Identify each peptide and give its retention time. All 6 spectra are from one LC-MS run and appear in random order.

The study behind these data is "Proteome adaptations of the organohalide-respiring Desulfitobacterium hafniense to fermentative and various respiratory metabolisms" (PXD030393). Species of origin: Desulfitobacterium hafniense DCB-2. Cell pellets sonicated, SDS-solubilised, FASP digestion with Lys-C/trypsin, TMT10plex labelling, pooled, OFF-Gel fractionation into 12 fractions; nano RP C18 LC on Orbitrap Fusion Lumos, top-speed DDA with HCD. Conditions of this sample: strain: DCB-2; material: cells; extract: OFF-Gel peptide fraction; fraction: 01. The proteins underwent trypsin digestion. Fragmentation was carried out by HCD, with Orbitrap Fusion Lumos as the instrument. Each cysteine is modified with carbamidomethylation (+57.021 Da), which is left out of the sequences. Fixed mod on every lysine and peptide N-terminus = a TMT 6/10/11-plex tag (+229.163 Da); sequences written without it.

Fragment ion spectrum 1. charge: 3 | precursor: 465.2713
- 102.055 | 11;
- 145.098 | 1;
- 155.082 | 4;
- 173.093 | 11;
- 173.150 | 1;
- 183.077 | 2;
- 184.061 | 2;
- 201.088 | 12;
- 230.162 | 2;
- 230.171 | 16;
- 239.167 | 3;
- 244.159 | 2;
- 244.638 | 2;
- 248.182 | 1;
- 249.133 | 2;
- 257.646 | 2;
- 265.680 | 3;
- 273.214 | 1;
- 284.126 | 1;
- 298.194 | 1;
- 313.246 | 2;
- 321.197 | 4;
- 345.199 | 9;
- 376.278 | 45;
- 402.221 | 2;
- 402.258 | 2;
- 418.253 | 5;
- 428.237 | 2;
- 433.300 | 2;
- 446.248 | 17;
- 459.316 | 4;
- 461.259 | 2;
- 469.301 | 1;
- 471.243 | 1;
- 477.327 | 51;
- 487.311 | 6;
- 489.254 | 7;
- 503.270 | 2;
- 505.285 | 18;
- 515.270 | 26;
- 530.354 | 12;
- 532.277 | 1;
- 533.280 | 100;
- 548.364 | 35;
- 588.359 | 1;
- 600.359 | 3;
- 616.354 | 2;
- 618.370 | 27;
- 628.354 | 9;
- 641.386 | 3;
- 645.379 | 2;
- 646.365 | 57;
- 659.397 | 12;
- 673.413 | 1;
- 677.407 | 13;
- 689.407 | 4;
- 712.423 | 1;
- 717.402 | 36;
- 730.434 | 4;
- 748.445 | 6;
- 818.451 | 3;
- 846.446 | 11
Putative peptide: DTSIAEATK [99%]
Peak labels:
mz,ion
376.278,y(1)
477.327,y(2)
239.167,y(2)^2
548.364,y(3)
677.407,y(4)
748.445,y(5)
345.199,b(1)
446.248,b(2)
533.280,b(3)
646.365,b(4)
717.402,b(5)
846.446,b(6)
459.316,y(2)-H2O
230.162,y(2)-H2O^2
530.354,y(3)-H2O
265.680,y(3)-H2O^2
659.397,y(4)-H2O
730.434,y(5)-H2O
428.237,b(2)-H2O
515.270,b(3)-H2O
628.354,b(4)-H2O
418.253,a(2)
505.285,a(3)
618.370,a(4)
689.407,a(5)
818.451,a(6)
145.098,int. AT-CO
155.082,int. AT-H2O
173.093,int. AT
183.077,int. AE-H2O
201.088,int. AE
102.055,Imm-E
230.171,tag ion
RT: 65.1 min

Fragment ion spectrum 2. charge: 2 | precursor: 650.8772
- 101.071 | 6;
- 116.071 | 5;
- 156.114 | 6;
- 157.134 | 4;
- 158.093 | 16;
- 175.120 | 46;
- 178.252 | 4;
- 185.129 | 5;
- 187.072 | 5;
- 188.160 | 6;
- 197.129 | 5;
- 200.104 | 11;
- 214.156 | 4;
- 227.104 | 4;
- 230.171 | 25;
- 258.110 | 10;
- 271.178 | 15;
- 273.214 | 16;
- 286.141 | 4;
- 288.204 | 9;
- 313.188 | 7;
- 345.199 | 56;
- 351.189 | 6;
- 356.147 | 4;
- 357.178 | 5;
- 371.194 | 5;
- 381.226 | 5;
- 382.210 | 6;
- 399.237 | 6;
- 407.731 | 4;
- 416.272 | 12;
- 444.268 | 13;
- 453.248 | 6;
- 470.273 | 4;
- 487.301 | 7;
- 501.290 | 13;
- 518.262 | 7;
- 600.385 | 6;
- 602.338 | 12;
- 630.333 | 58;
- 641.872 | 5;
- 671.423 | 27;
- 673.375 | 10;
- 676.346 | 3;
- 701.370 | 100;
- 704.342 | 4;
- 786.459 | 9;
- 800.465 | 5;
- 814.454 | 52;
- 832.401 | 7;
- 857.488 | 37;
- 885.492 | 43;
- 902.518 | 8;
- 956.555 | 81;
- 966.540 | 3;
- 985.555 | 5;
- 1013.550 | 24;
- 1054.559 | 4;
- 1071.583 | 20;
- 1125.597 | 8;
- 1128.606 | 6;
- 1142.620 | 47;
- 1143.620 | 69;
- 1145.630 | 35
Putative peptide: DVGEALAQIR [99%]
Peak labels:
mz,ion
175.120,y(1)
288.204,y(2)
487.301,y(4)
600.385,y(5)
671.423,y(6)
800.465,y(7)
857.488,y(8)
956.555,y(9)
345.199,b(1)
444.268,b(2)
501.290,b(3)
630.333,b(4)
701.370,b(5)
814.454,b(6)
885.492,b(7)
1013.550,b(8)
158.093,y(1)-NH3
271.178,y(2)-NH3
399.237,y(3)-NH3
470.273,y(4)-NH3
416.272,a(2)
602.338,a(4)
673.375,a(5)
786.459,a(6)
985.555,a(8)
641.872,precursor-H2O^2
157.134,int. AL-CO
185.129,int. AL
187.072,int. GE
200.104,int. AQ
258.110,int. GEA
286.141,int. VGE
313.188,int. LAQ
357.178,int. VGEA
371.194,int. GEAL
101.071,Imm-Q
230.171,tag ion
RT: 84.3 min

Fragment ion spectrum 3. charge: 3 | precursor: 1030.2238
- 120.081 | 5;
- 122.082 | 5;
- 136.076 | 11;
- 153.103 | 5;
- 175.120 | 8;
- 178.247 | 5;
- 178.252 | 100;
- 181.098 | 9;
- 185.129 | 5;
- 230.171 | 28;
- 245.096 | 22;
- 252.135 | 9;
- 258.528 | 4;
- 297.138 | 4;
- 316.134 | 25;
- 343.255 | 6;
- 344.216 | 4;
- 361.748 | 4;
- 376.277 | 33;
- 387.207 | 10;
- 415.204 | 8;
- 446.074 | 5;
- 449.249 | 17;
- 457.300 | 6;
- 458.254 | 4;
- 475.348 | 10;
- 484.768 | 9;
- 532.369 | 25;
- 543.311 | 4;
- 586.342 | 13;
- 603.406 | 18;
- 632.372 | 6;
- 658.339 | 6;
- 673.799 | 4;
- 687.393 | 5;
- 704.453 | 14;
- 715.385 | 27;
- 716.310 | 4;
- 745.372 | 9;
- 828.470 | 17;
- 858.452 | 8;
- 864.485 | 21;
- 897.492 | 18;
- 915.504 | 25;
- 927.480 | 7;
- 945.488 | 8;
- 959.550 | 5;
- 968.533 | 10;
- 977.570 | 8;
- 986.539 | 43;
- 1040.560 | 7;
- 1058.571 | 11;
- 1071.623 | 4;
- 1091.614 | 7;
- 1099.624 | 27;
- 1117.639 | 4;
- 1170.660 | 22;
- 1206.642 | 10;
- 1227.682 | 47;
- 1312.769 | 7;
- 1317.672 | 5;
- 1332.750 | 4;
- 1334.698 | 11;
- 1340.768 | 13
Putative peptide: LGGEELSALAGIPM(ox)AVQDNICTAGVK [99%]
Peak labels:
mz,ion
376.277,y(1)
475.348,y(2)
532.369,y(3)
603.406,y(4)
704.453,y(5)
864.485,y(6)
977.570,y(7)
1091.614,y(8)
1206.642,y(9)
1334.698,y(10)
343.255,b(1)
457.300,b(3)
586.342,b(4)
715.385,b(5)
828.470,b(6)
915.504,b(7)
986.539,b(8)
1099.624,b(9)
1170.660,b(10)
1227.682,b(11)
1340.768,b(12)
344.216,y(5)-NH3^2
959.550,y(7)-H2O
1317.672,y(10)-NH3
897.492,b(7)-H2O
968.533,b(8)-H2O
687.393,a(5)
1071.623,a(9)
1312.769,a(12)
185.129,int. AL
245.096,int. PM(ox)
316.134,int. PM(ox)A
415.204,int. GIPM(ox)
230.171,tag ion
RT: 120.2 min

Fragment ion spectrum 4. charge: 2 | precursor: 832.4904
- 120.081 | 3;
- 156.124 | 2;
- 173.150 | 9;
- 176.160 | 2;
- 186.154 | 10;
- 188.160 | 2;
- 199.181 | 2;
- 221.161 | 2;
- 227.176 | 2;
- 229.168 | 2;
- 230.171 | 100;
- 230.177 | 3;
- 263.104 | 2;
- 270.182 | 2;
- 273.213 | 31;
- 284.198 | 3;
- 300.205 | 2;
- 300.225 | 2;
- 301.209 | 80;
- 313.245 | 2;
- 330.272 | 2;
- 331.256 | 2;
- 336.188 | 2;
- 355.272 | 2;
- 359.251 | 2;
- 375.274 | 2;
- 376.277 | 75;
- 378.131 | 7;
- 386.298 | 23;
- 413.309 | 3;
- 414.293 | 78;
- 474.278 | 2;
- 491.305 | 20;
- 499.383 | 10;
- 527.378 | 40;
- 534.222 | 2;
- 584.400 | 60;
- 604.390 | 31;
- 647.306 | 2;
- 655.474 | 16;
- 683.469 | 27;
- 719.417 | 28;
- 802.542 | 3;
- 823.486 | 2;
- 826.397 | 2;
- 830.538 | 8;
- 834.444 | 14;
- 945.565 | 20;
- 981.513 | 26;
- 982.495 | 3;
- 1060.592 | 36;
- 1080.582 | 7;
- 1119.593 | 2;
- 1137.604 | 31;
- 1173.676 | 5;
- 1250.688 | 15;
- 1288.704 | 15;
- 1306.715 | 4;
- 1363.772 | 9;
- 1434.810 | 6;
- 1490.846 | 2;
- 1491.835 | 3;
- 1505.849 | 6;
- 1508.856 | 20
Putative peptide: ALLGVFDDIDK [99%]
Peak labels:
mz,ion
376.277,y(1)
491.305,y(2)
604.390,y(3)
719.417,y(4)
834.444,y(5)
981.513,y(6)
1080.582,y(7)
1137.604,y(8)
1250.688,y(9)
1363.772,y(10)
301.209,b(1)
414.293,b(2)
527.378,b(3)
584.400,b(4)
683.469,b(5)
830.538,b(6)
945.565,b(7)
1060.592,b(8)
1173.676,b(9)
1288.704,b(10)
359.251,y(1)-NH3
474.278,y(2)-NH3
1119.593,y(8)-H2O
273.213,a(1)
386.298,a(2)
499.383,a(3)
655.474,a(5)
802.542,a(6)
823.486,precursor-H2O^2
199.181,int. LL-CO
227.176,int. LL
263.104,int. FD
270.182,int. LGV
284.198,int. LLG
378.131,int. FDD
120.081,Imm-F
230.171,tag ion
RT: 115.4 min

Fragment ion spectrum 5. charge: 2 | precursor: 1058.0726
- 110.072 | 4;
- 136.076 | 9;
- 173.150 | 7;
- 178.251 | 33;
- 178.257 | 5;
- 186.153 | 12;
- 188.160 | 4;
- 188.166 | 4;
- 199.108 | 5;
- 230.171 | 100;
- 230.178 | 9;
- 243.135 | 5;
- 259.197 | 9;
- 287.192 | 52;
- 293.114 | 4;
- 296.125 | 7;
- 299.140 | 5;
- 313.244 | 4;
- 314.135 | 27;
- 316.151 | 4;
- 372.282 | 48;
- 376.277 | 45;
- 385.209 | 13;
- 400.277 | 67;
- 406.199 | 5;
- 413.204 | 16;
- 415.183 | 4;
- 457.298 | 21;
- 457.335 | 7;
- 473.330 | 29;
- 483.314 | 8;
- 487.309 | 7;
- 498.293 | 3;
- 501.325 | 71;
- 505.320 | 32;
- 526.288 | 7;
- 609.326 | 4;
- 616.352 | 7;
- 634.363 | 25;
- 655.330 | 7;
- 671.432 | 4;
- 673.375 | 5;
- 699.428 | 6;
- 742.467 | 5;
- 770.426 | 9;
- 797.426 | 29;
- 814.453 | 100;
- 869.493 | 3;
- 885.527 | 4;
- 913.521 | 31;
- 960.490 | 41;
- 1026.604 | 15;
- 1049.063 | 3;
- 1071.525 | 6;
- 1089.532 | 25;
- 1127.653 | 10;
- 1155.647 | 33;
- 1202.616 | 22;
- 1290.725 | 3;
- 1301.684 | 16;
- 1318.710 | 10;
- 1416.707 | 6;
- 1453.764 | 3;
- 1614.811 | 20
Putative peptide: GLTPTDVLEYYEEK [99%]
Peak labels:
mz,ion
376.277,y(1)
505.320,y(2)
634.363,y(3)
797.426,y(4)
960.490,y(5)
1089.532,y(6)
1202.616,y(7)
1301.684,y(8)
1416.707,y(9)
1614.811,y(11)
287.192,b(1)
400.277,b(2)
501.325,b(3)
699.428,b(5)
814.453,b(6)
913.521,b(7)
1026.604,b(8)
1155.647,b(9)
1318.710,b(10)
487.309,y(2)-H2O
616.352,y(3)-H2O
1071.525,y(6)-H2O
483.314,b(3)-H2O
259.197,a(1)
372.282,a(2)
473.330,a(3)
671.432,a(5)
885.527,a(7)
1127.653,a(9)
1290.725,a(10)
1049.063,precursor-H2O^2
199.108,int. TP
243.135,int. LE
293.114,int. EY
296.125,int. PTD-H2O
314.135,int. PTD
316.151,int. TDV
406.199,int. LEY
413.204,int. PTDV
415.183,int. TPTD
526.288,int. PTDVL
655.330,int. PTDVLE
136.076,Imm-Y
230.171,tag ion
RT: 111.0 min

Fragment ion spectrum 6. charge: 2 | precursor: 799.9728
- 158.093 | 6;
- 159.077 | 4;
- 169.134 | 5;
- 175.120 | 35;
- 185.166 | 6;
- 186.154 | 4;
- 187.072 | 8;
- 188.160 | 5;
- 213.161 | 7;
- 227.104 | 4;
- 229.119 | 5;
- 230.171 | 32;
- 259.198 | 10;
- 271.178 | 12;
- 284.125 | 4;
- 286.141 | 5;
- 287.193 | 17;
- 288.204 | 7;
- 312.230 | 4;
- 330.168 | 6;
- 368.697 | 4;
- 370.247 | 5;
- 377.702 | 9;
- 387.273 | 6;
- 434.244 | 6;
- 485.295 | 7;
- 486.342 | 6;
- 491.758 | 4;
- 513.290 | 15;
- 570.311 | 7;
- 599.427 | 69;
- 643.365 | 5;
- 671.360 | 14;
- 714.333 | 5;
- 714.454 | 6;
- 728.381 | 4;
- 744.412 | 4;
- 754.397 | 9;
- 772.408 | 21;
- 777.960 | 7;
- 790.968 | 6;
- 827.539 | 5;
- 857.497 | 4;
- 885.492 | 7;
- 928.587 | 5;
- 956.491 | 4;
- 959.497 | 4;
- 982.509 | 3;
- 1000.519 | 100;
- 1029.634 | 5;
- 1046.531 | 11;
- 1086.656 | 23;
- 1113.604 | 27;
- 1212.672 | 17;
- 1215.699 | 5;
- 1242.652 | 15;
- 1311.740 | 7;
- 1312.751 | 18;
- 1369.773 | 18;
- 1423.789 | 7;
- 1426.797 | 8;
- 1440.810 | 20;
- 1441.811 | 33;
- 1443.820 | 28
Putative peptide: GPEGTTIDIVVLR [99%]
Peak labels:
mz,ion
175.120,y(1)
288.204,y(2)
387.273,y(3)
486.342,y(4)
599.427,y(5)
714.454,y(6)
827.539,y(7)
928.587,y(8)
1029.634,y(9)
1086.656,y(10)
1215.699,y(11)
1312.751,y(12)
287.193,b(1)
513.290,b(3)
570.311,b(4)
671.360,b(5)
772.408,b(6)
885.492,b(7)
1000.519,b(8)
1113.604,b(9)
1212.672,b(10)
1311.740,b(11)
158.093,y(1)-NH3
271.178,y(2)-NH3
370.247,y(3)-NH3
754.397,b(6)-H2O
982.509,b(8)-H2O
259.198,a(1)
485.295,a(3)
643.365,a(5)
744.412,a(6)
857.497,a(7)
790.968,precursor-H2O^2
159.077,int. GT
185.166,int. IV-CO
187.072,int. EG
213.161,int. IV
227.104,int. PE
229.119,int. ID
284.125,int. PEG
312.230,int. IVV
330.168,int. TID
230.171,tag ion
RT: 97.0 min